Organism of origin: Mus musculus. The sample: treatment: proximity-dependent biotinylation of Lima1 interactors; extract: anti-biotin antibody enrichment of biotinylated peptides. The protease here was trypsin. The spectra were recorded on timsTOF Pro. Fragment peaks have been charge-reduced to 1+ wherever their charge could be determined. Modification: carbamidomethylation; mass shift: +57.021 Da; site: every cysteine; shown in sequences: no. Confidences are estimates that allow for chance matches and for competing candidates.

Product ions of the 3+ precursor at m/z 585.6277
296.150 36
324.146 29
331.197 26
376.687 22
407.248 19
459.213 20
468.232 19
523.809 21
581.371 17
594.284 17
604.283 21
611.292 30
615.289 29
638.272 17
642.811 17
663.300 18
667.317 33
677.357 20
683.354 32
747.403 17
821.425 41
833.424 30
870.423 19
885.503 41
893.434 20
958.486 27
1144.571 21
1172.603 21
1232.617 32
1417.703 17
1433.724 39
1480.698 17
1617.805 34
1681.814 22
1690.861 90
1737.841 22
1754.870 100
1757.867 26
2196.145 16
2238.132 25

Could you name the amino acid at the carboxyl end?
Lysine, written K.

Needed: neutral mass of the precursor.
The expression (m/z − 1.00728) × 3 evaluates to 1753.861 Da.

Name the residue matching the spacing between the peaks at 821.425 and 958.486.
Observed 137.061, residue mass 137.059, matched to histidine (H).

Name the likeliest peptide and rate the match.
HWISSPLHIM[Oxidation]DFQK
Confidence in the match: very high
Close rivals: none found

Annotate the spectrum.
y9 1144.571
y13 1617.805
b2 +HW 324.146
b5 +ISS 611.292
b7 +PL 821.425
b8 +H 958.486
b11^2 +IM[Oxidation]D 667.317
b12 +F 1480.698
y7-NH3^2 459.213
a2 296.150
p 1754.870

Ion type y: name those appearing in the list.
y9 and y13.

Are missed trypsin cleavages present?
No site was missed.